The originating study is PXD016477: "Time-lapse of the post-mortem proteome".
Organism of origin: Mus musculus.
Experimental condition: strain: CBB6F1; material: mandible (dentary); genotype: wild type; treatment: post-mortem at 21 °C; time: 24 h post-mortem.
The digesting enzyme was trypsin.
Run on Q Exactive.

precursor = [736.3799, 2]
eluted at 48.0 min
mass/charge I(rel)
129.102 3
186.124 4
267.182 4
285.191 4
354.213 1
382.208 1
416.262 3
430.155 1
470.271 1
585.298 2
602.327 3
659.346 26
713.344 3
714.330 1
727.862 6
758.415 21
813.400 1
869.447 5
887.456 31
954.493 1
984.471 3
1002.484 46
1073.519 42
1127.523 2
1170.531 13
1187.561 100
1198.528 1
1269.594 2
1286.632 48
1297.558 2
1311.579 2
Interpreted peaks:
186.124 → b2
267.182 → b3-H2O
285.191 → b3
382.208 → b4-NH3
416.262 → y4
430.155 → int NADE
470.271 → b5
585.298 → b6
602.327 → y6
659.346 → y7
727.862 → p-NH3++
758.415 → y8
813.400 → b8
869.447 → y9-H2O
887.456 → y9
984.471 → y10-H2O
1002.484 → y10
1073.519 → y11
1127.523 → b12
1170.531 → y12-NH3
1187.561 → y12
1269.594 → y13-NH3
1286.632 → y13
Candidate: GKVNADEVGGEALGR
Estimated probability: 99%
Calculated mass: 1470.7427 Da; Share of listed intensity explained: 96%; Backbone bonds with an ion: 10 of 14; Neutral mass: 1470.745 Da